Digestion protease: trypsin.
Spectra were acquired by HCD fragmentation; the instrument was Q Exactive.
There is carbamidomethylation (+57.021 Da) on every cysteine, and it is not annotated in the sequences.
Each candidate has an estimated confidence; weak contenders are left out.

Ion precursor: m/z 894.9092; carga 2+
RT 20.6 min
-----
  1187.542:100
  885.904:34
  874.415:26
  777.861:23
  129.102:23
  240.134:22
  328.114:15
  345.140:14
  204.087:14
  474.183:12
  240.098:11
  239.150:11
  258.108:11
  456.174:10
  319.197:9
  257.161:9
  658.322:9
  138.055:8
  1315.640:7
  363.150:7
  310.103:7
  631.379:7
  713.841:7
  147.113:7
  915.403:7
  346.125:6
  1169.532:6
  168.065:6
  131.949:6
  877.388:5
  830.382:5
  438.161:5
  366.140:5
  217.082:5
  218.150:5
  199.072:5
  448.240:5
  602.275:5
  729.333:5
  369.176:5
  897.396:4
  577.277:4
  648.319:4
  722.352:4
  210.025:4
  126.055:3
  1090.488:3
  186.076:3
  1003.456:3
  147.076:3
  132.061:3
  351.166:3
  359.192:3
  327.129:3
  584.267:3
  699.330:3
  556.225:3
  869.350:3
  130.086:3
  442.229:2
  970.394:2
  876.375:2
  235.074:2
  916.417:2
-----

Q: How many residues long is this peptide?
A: The peptide is 16 residues long.

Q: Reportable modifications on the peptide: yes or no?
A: Negative.

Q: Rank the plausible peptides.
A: ESEQKPSEPEAEETAK
Probability correct: 99%
Other contenders: none found

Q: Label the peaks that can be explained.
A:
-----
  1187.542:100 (y11)
  885.904:34 (p-H2O 2+)
  874.415:26 (y8)
  777.861:23 (y14-H2O 2+)
  129.102:23 (y1-H2O)
  240.134:22 (n/a)
  328.114:15 (b3-H2O)
  345.140:14 (SEQ internal)
  204.087:14 (n/a)
  474.183:12 (b4)
  240.098:11 (EQ-H2O internal)
  239.150:11 (n/a)
  258.108:11 (EQ internal)
  456.174:10 (b4-H2O)
  319.197:9 (y3)
  257.161:9 (QK internal)
  658.322:9 (y12 2+)
  138.055:8 (n/a)
  1315.640:7 (y12)
  363.150:7 (n/a)
  310.103:7 (n/a)
  631.379:7 (n/a)
  713.841:7 (y13-NH3 2+)
  147.113:7 (y1)
  915.403:7 (b8)
  346.125:6 (b3)
  1169.532:6 (y11-H2O)
  168.065:6 (n/a)
  131.949:6 (n/a)
  877.388:5 (n/a)
  830.382:5 (y15 2+)
  438.161:5 (n/a)
  366.140:5 (n/a)
  217.082:5 (b2)
  218.150:5 (y2)
  199.072:5 (b2-H2O)
  448.240:5 (y4)
  602.275:5 (b5)
  729.333:5 (n/a)
  369.176:5 (n/a)
  897.396:4 (b8-H2O)
  577.277:4 (y5)
  648.319:4 (y6)
  722.352:4 (y13 2+)
  210.025:4 (n/a)
  126.055:3 (n/a)
  1090.488:3 (y10)
  186.076:3 (n/a)
  1003.456:3 (y9)
  147.076:3 (n/a)
  132.061:3 (n/a)
  351.166:3 (n/a)
  359.192:3 (n/a)
  327.129:3 (SEQ-H2O internal)
  584.267:3 (b5-H2O)
  699.330:3 (b6)
  556.225:3 (PEAEE internal)
  869.350:3 (n/a)
  130.086:3 (y1-NH3)
  442.229:2 (KPSE internal)
  970.394:2 (n/a)
  876.375:2 (n/a)
  235.074:2 (n/a)
  916.417:2 (n/a)
-----

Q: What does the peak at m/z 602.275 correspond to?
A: The identity of the m/z 602.275 peak is b5: the first 5 residues (ESEQK), charge 1+.

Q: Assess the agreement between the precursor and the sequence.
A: Calculated m/z: 894.9103; error: -1.3 ppm.